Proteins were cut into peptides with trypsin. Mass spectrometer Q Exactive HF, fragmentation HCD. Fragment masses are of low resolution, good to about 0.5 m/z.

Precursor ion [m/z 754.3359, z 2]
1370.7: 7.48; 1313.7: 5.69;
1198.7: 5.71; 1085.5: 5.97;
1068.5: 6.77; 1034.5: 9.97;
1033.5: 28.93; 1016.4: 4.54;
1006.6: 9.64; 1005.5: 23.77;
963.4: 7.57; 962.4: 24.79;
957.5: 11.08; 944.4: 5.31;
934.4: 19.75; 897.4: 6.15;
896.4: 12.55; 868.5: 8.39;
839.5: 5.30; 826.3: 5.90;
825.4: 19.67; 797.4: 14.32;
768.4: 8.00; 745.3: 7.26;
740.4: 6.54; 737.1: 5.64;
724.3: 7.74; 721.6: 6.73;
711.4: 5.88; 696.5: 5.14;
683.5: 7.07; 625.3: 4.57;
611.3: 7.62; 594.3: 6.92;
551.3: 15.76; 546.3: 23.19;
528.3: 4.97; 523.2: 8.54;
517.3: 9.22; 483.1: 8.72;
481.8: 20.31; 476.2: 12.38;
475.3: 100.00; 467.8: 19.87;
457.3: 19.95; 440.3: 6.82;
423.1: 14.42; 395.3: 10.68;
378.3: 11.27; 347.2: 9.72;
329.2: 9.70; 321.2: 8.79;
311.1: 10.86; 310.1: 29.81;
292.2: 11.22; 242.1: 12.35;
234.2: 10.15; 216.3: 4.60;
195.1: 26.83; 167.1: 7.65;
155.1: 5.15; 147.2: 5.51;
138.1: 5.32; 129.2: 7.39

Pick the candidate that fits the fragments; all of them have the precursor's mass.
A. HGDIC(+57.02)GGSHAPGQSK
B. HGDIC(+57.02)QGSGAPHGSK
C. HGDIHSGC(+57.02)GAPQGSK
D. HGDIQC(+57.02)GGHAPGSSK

The answer is D.

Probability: 99%
Peak identities: 147.2 = y1; 234.2 = y2; 321.2 = y3; 378.3 = y4; 475.3 = y5; 546.3 = y6; 797.4 = y9; 957.5 = y10; 1085.5 = y11; 1198.7 = y12; 1313.7 = y13; 1370.7 = y14; 195.1 = b2; 310.1 = b3; 423.1 = b4; 551.3 = b5; 711.4 = b6; 768.4 = b7; 825.4 = b8; 962.4 = b9; 481.8 = b9++; 1033.5 = b10; 517.3 = b10++; 594.3 = b12++; 129.2 = y1-H2O; 216.3 = y2-H2O; 457.3 = y5-H2O; 528.3 = y6-H2O; 1068.5 = y11-NH3; 292.2 = b3-H2O; 944.4 = b9-H2O; 1016.4 = b10-NH3; 167.1 = a2; 395.3 = a4; 523.2 = a5; 934.4 = a9; 1005.5 = a10; 745.3 = precursor-H2O++; 476.2 = y5 isotope; 826.3 = b8 isotope; 963.4 = b9 isotope; 1034.5 = b10 isotope